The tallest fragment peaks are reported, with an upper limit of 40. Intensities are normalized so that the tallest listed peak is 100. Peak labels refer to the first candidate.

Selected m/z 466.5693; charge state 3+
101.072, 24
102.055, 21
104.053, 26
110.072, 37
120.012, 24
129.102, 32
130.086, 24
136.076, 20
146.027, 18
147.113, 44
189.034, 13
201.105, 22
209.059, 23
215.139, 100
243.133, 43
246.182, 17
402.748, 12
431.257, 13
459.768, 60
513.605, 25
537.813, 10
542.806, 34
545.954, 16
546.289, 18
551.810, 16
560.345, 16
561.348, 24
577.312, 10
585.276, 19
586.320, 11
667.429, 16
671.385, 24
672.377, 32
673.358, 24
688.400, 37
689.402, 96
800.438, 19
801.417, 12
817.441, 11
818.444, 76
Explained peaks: 459.768: b9^2+ | 110.072: Imm-H | 542.806: b11-H2O^2+ | 101.072: Imm-Q | 209.059: y2 | 551.810: b11^2+ | 667.429: b6 | 431.257: b8^2+ | 402.748: b7^2+ | 586.320: b12-H2O^2+
Possible sequences:
* RVLGQLHGGPSSCS (0.85)
* something unlisted (0.15)
Molecular formula: C57H96N20O19S
Explained intensity: 22%
Bonds covered: 6 of 13
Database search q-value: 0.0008

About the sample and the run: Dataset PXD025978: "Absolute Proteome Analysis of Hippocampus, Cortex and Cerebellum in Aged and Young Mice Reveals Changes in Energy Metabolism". Taxon: Mus musculus. Enzyme: trypsin. Fragment spectra were generated by HCD and measured on Q Exactive HF.